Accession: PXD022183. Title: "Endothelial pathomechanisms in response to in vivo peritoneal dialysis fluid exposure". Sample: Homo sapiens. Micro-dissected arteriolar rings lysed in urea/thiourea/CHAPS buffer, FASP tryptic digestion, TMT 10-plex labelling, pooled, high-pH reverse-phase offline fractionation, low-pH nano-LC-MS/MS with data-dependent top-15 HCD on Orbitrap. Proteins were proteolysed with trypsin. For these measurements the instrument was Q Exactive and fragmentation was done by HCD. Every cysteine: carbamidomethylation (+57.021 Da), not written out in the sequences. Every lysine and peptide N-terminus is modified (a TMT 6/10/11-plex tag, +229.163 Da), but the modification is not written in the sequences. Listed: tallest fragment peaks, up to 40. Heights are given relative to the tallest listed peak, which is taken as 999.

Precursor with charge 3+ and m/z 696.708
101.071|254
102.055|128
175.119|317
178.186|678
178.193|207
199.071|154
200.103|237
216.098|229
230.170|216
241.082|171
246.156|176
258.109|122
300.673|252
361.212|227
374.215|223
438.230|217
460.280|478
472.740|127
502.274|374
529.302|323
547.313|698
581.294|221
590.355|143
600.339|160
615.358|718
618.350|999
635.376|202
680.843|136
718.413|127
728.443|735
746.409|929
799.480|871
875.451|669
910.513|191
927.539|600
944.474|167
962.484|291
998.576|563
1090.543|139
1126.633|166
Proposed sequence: MVSAQESQAQAILQQAR - confident, 99%
Molecular formula: C84[13C]4H151N26[15N]O29S | Calculated monoisotopic mass: 2087.0996 Da | Cleavages seen: 16 of 16 | From protein: Collagen alpha-1(V) chain (COL5A1, P20908) | Protein positions: 538-554 | Protein's organism: Homo sapiens | Neutral mass: 2087.102 Da | Termini: one end was not made by the enzyme | Order not shown by the fragments: none
Peak identities:
101.071|254 = immonium Q
102.055|128 = immonium E
175.119|317 = y(1)
178.186|678 = ?
178.193|207 = ?
199.071|154 = ?
200.103|237 = int. AQ
216.098|229 = int. SQ
230.170|216 = whole tag
241.082|171 = ?
246.156|176 = y(2)
258.109|122 = int. QE
300.673|252 = ?
361.212|227 = b(1)
374.215|223 = y(3)
438.230|217 = ?
460.280|478 = b(2)
472.740|127 = ?
502.274|374 = y(4)
529.302|323 = b(3)-H2O
547.313|698 = b(3)
581.294|221 = ?
590.355|143 = a(4)
600.339|160 = b(4)-H2O
615.358|718 = y(5)
618.350|999 = b(4)
635.376|202 = ?
680.843|136 = ?
718.413|127 = a(5)
728.443|735 = y(6)
746.409|929 = b(5)
799.480|871 = y(7)
875.451|669 = b(6)
910.513|191 = y(8)-NH3
927.539|600 = y(8)
944.474|167 = b(7)-H2O
962.484|291 = b(7)
998.576|563 = y(9)
1090.543|139 = b(8)
1126.633|166 = y(10)